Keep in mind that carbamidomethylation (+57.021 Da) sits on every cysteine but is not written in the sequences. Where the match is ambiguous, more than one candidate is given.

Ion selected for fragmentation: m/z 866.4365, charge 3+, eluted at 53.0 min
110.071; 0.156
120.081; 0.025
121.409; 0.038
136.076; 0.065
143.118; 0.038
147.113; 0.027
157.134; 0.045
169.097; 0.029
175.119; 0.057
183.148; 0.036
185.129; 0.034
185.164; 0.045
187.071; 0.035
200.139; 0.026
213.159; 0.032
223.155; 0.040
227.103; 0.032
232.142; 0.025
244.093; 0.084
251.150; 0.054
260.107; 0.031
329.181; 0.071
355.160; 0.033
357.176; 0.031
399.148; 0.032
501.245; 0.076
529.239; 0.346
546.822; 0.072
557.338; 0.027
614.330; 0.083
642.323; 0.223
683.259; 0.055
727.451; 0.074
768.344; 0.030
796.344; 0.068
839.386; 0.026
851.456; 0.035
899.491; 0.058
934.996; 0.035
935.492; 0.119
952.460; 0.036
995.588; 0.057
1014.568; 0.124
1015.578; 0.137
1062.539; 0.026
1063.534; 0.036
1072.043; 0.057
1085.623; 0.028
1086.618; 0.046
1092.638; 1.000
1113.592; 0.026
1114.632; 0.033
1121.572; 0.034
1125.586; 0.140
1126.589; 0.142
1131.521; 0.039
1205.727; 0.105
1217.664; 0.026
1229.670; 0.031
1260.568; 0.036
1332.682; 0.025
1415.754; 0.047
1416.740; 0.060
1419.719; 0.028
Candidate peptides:
1. GEGIVN[+0.9840]GTPEQVWDCVKPLAGTLR, 85%
2. something else, 15%
Modifications: deamidation on N6; Monoisotopic mass: 2596.2955 Da; Explained intensity: 11%; Protein: StAR-related lipid transfer protein 5 (STARD5, A1A4M6); Location: 53-76; Organism: Bos taurus
Ion assignments:
175.119	y1
187.071	b2
244.093	b3
329.181	a4
357.176	b4
727.451	y7
934.996	y16^2
1062.539	y19-H2O^2
1114.632	y10
1229.670	y11
1415.754	y12

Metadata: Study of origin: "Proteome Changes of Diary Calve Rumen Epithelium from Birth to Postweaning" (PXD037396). The sample derives from Bos taurus. Sample details: strain: Holstein; material: rumen epithelium. The protein sample was treated with trypsin for digestion. Measured on Q Exactive HF (HCD).